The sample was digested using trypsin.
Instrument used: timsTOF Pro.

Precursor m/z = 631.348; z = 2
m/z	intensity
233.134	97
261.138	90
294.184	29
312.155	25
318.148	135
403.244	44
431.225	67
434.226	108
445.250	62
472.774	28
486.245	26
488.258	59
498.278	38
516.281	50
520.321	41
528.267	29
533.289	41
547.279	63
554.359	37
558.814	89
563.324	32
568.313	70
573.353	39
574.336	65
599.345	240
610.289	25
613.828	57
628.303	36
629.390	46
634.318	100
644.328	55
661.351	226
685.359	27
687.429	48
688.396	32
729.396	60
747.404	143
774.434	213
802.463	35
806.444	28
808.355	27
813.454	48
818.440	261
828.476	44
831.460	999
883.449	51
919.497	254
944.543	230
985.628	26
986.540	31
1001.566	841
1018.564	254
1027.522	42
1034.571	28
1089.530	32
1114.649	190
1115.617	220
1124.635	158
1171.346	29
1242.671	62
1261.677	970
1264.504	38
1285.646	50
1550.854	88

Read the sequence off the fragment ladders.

The precursor ion at m/z 631.348 carries charge 2+, so its neutral mass is 1260.681 Da.

From a start of water plus a proton (19.018), the y ions read from the C-terminal end:
y? 434.226: +415.208 = a gap, left open
y? 533.289: +99.063 = V
y? 661.351: +128.062 = Q
y? 774.434: +113.083 = L/I
y? 831.460: +57.026 = G
y? 944.543: +113.083 = L/I
y? 1001.566: +57.023 = G
y? 1114.649: +113.083 = L/I
Last y -> MH+ (whole peptide): 147.04 = M(+15.99)

b series, N-terminal residue first, counted from a proton (1.007):
b? 318.148: +317.141 = a gap, left open
b? 431.225: +113.077 = L/I
b? 488.258: +57.033 = G
b? 729.396: +241.138 = a gap that fits L/I + Q (order open)
b? 828.476: +99.080 = V
Step from the last b ion to MH+ less water: 415.20 = a gap, left open

Combined: M[Oxidation]LGLGLQV(415.208 Da). These steps give only the mass of each gap. L = Leu or Ile.

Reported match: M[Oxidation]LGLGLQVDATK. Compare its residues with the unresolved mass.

415.208: DATK, 415.207 by calculation
The whole peptide comes to 1260.675 Da, against 1260.681 measured.

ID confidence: 0.99
Fragment ions:
- 233.134: a2
- 318.148: b3
- 431.225: b4
- 434.226: y4
- 472.774: y9²⁺
- 488.258: b5
- 533.289: y5
- 599.345: p-CH4SO²⁺
- 644.328: y6-NH3
- 661.351: y6
- 729.396: b7
- 774.434: y7
- 813.454: y8-H2O
- 828.476: b8
- 831.460: y8
- 944.543: y9
- 1001.566: y10
- 1114.649: y11
- 1261.677: p